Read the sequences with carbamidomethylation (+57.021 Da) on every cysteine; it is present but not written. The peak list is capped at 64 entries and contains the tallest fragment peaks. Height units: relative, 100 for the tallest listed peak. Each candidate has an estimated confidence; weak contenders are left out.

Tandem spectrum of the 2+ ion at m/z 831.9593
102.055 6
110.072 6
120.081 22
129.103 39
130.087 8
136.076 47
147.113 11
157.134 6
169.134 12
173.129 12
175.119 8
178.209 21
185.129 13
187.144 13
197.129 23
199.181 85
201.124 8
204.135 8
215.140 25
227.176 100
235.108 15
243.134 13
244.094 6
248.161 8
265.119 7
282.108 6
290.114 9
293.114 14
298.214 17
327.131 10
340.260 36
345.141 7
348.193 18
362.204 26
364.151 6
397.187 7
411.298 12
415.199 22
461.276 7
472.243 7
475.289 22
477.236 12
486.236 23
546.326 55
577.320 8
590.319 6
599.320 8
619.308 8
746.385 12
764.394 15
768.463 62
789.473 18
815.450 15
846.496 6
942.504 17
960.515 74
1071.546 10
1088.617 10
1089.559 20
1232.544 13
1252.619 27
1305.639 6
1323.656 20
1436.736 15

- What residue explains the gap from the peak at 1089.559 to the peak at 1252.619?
  The separation is 163.060, consistent with tyrosine (Y) at residue mass 163.063.

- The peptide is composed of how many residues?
  Peptide length = 14 residues.

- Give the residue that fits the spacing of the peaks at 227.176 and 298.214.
  Difference 71.038, in line with alanine (A) (residue mass 71.037).

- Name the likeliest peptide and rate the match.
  {"LLALYFKS[Phospho]GIKAMK": "98%"}

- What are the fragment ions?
  - 227.176: b2
- 199.181: a2
- 136.076: immonium Y
- 129.103: y1-H2O
- 1252.619: y10
- 120.081: immonium F
- 1089.559: y9
- 348.193: internal-ALY
- 298.214: b3
- 1436.736: y12
- 411.298: b4
- 147.113: y1
- 1071.546: y9-H2O
- 130.087: y1-NH3
- 461.276: internal-LALY